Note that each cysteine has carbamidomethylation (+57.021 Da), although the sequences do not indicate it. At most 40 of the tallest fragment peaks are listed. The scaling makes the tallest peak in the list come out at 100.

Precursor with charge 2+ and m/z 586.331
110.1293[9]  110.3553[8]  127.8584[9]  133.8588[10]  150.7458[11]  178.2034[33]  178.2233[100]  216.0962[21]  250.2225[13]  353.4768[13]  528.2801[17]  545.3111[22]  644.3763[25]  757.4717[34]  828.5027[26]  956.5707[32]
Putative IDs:
#1 SQQALVQK(+114.04)R [high]
Chemical formula: C48H86N18O16 | Intensity explained: 46% | Backbone bonds with an ion: 5 of 8 | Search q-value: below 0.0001 | From protein: ATP synthase peripheral stalk subunit b, mitochondrial (ATP5PB, P24539) | Position in protein: 155-163 | Observed mass: 1170.647 Da | Order taken from the database: S1-Q2, Q7-R9
Ion assignments: b2 = 216.0962, b5 = 528.2801, y3 = 545.3111, y4 = 644.3763, y5 = 757.4717, y6 = 828.5027, y7 = 956.5707

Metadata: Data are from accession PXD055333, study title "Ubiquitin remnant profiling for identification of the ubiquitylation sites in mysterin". The sample analysed here came from Homo sapiens. Conditions of this sample: strain: HEK293T; material: cells; genotype: mysterin RING finger mutant (H4014N) overexpression; extract: K-ε-GG ubiquitin remnant peptide enrichment. The digestion used trypsin. Spectra from Orbitrap Fusion Lumos, fragmentation method HCD.